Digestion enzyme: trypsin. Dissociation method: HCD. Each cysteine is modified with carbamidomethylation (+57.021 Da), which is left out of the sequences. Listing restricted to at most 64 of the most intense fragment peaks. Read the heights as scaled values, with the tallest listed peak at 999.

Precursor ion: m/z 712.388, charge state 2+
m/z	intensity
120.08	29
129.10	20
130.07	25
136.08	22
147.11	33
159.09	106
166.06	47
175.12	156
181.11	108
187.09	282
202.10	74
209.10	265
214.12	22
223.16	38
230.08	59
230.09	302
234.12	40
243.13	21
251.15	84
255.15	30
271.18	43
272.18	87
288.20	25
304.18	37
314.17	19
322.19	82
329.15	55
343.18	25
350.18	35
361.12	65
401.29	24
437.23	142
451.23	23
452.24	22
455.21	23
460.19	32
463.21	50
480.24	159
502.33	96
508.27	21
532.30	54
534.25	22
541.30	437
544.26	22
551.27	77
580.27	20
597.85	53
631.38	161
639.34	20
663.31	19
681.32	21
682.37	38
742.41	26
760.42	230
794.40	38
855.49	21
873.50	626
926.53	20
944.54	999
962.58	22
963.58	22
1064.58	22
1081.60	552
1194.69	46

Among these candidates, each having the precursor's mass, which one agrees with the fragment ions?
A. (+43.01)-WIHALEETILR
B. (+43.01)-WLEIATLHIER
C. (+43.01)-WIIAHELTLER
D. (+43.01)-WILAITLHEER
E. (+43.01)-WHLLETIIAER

The peptide is (+43.01)-WIHALEETILR (A). Count the b and y ions that match: 16 for A, 7 for B, 9 for C, 7 for D and 6 for E.

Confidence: very strong, 99%
Matched peaks:
imm. W	159.09
y1	175.12
HA-CO internal	181.11
a1	202.10
HA internal	209.10
IH-CO internal	223.16
b1	230.09
LE internal	243.13
IH internal	251.15
y2-NH3	271.18
y2	288.20
ALE internal	314.17
IHA internal	322.19
b2	343.18
y3	401.29
HALE internal	451.23
a3	452.24
b3	480.24
y4	502.33
y9-H2O^2	532.30
y9^2	541.30
b4	551.27
y10^2	597.85
y5	631.38
y6-H2O	742.41
y6	760.42
y7-H2O	855.49
y7	873.50
y8-H2O	926.53
y8	944.54
y9-NH3	1064.58
y9	1081.60
y10	1194.69